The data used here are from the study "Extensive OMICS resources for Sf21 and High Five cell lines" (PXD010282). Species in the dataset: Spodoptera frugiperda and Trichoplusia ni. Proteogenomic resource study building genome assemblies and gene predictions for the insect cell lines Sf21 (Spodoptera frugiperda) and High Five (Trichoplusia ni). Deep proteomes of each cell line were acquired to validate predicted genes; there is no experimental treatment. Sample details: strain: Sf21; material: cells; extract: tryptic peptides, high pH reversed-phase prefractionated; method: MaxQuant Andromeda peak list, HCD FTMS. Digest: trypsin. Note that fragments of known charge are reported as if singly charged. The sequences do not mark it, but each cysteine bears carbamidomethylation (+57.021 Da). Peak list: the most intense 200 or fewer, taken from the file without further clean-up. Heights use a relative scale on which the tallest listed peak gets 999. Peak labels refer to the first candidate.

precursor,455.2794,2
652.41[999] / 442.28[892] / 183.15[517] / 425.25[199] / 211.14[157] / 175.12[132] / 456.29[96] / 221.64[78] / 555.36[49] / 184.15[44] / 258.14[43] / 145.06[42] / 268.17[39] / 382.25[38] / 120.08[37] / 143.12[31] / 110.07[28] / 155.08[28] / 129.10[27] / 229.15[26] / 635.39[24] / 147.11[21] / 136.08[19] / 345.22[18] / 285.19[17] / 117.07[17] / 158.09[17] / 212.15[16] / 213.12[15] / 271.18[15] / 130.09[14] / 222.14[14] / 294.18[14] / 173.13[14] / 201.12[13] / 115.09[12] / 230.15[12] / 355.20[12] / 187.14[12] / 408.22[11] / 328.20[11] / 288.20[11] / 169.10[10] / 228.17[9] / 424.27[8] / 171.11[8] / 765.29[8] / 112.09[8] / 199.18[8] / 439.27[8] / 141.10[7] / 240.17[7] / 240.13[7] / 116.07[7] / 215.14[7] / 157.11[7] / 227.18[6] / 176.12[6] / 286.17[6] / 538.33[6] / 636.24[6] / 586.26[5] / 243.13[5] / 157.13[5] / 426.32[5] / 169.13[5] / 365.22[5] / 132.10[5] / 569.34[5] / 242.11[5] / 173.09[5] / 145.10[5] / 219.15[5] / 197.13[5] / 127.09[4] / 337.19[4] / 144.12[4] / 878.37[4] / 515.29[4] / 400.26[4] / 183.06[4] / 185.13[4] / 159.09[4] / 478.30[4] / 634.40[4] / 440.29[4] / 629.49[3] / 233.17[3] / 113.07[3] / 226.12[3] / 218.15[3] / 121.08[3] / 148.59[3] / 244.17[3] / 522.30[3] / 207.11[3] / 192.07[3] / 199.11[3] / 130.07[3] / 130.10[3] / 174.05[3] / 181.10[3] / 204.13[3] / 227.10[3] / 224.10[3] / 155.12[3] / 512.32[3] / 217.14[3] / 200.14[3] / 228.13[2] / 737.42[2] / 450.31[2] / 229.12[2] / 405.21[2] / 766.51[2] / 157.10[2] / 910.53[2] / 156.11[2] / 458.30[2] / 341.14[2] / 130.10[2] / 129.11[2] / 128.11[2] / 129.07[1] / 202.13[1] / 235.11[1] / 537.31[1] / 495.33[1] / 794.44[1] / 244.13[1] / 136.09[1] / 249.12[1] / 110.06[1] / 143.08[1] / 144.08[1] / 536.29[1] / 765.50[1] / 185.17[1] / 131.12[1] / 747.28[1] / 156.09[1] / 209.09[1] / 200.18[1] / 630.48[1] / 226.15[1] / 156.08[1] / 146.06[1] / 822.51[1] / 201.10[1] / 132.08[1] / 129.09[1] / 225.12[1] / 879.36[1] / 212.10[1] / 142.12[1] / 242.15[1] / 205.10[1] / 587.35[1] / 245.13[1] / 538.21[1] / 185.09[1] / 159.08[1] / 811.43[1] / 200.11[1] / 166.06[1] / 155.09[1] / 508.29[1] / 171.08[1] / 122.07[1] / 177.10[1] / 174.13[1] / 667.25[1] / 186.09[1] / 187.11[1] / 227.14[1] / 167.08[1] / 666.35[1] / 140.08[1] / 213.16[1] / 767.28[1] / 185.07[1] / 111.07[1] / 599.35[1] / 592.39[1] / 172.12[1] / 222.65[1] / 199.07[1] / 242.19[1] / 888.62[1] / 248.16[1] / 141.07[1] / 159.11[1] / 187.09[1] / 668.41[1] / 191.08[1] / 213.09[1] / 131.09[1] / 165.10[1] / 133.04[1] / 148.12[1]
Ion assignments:
mz,ion
175.12,y1
288.20,y2
345.22,y3
442.28,y4
221.64,y4++
555.36,y5
652.41,y6
765.50,y7
822.51,y8
145.06,b2
258.14,b3
355.20,b4
157.11,y1-H2O
158.09,y1-NH3
271.18,y2-NH3
328.20,y3-NH3
424.27,y4-H2O
425.25,y4-NH3
538.33,y5-NH3
635.39,y6-NH3
240.13,b3-H2O
337.19,b4-H2O
117.07,a2
230.15,a3
127.09,PG-CO internal
143.12,GI-CO internal
155.08,PG internal
171.11,GI internal
183.15,IP-CO internal
211.14,IP internal
268.17,GIP internal
365.22,PIPG internal
478.30,PIPGL internal
112.09,immonium R-NH3
129.11,immonium R
144.12,GI-CO internal 13C
146.06,b2 13C
172.12,GI internal 13C
176.12,y1 13C
184.15,IP-CO internal 13C
212.15,IP internal 13C
222.14,y4++ 13C
222.65,y4++ 13C2
Candidate peptides: {"SGIPIPGLR": 0.99}
PTMs: none | Precursor mass error: -0.1 ppm | Explained intensity: 82% | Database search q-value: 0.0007 | Neutral mass: 908.544 Da | Cleavage: one end was not made by the enzyme